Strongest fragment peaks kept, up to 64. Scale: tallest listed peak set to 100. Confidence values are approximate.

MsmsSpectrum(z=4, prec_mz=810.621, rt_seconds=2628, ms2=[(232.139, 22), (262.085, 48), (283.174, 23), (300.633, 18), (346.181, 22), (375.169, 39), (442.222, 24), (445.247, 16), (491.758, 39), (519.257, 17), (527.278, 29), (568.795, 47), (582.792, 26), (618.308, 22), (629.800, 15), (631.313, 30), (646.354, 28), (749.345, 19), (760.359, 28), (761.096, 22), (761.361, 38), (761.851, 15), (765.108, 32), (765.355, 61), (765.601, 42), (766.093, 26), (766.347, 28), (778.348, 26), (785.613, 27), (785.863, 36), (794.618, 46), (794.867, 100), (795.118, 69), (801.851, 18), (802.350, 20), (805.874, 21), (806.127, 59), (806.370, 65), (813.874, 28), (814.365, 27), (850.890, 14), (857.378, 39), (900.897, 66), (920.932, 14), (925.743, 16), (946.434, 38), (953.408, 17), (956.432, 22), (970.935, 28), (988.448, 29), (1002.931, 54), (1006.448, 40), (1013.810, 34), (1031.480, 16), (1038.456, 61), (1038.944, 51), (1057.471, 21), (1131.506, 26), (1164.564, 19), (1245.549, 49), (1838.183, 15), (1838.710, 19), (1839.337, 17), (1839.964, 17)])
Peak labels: 1164.564 (y10) | 582.792 (y10++) | 1131.506 (y20++) | 857.378 (b16++) | 900.897 (b17++ +S) | 1038.456 (b19++ +FQ) | 806.127 (p-H2O++++) | 806.370 (p-NH3++++)
Best match: LHAVDEELASSPVCM(+15.99)DSFQPMDDSLIAFR, low, 60%; something unlisted, low, 40%
Likely co-fragmented peptide: M(+15.99)NINGQWEGEVNGR/2 at m/z 810.36, with 232.139 (y2) | 262.085 (b2) | 375.169 (b3) | 631.313 (y6) | 760.359 (y7) | 946.434 (y8)

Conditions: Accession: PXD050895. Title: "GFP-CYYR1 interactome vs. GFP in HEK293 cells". The biological material was derived from Homo sapiens. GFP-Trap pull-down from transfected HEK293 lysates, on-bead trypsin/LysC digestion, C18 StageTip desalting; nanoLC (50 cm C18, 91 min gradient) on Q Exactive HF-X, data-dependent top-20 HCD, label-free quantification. Sample conditions: strain: HEK293; material: cell lysate; extract: GFP-Trap affinity pull-down. The proteins had been digested by trypsin. Fragmentation: HCD; instrument: Q Exactive HF-X.